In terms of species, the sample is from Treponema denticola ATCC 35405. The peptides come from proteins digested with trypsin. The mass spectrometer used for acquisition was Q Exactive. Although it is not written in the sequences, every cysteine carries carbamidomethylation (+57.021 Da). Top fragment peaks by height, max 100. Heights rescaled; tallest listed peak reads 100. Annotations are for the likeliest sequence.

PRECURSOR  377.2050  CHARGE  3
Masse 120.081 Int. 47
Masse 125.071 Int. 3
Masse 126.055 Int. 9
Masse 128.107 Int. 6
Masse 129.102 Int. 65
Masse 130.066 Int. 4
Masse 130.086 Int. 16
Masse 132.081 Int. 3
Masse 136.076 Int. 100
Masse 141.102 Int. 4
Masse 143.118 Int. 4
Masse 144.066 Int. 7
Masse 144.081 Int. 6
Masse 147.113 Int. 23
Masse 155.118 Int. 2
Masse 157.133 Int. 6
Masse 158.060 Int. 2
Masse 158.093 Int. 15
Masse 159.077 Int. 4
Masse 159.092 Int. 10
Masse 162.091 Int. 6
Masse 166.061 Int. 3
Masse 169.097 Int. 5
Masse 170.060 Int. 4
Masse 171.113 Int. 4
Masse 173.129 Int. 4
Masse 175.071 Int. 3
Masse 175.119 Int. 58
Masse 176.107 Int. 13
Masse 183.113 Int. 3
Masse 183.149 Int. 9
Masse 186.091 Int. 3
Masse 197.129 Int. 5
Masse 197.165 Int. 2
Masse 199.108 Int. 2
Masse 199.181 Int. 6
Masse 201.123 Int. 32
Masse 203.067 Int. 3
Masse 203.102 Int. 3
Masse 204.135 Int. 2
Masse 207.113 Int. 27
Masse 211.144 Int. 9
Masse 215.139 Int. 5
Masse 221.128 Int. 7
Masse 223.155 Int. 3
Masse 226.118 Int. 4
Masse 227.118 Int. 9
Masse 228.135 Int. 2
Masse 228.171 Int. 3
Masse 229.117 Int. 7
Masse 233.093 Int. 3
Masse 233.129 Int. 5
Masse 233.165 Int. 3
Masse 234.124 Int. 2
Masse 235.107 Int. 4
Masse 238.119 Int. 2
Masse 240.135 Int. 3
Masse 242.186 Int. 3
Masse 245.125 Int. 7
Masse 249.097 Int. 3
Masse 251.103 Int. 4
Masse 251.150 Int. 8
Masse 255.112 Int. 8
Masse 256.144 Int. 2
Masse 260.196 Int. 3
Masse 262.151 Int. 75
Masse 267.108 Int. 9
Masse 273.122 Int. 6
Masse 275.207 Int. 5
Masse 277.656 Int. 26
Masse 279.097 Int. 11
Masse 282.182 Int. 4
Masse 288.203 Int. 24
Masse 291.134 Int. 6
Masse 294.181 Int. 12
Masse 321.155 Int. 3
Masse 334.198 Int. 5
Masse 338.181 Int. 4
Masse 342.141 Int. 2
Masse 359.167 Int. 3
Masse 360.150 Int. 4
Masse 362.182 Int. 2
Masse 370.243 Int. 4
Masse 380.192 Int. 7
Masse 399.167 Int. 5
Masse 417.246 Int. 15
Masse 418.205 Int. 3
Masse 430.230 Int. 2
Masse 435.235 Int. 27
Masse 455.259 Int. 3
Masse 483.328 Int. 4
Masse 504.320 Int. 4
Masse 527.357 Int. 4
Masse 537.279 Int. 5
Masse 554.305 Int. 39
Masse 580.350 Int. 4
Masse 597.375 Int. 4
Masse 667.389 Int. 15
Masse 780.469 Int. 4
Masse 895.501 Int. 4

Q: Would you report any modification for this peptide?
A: No reportable modification.

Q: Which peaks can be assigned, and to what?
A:
y1 +R	175.12
y2 +I	288.20
y3 +E	417.25
y4 +H	554.31
y4²⁺	277.66
y5 +I	667.39
y5²⁺	334.20
y6 +L	780.47
y7 +D	895.50
b2 +AY	235.11
y1-NH3	158.09
y4-NH3	537.28
a2	207.11
int IHE-H2O	362.18
int IHE	380.19
immonium Y	136.08

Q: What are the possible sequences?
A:
1) AYDLIHEIR (0.99)

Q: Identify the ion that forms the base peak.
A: The peak at m/z 136.076 is immonium Y: the immonium ion of tyrosine.

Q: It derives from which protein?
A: Glycosyl hydrolase, family 1 (TDE_1882, Q73LI1), residues 195 to 203.

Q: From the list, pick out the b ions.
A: b2.

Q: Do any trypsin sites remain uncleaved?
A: No, none.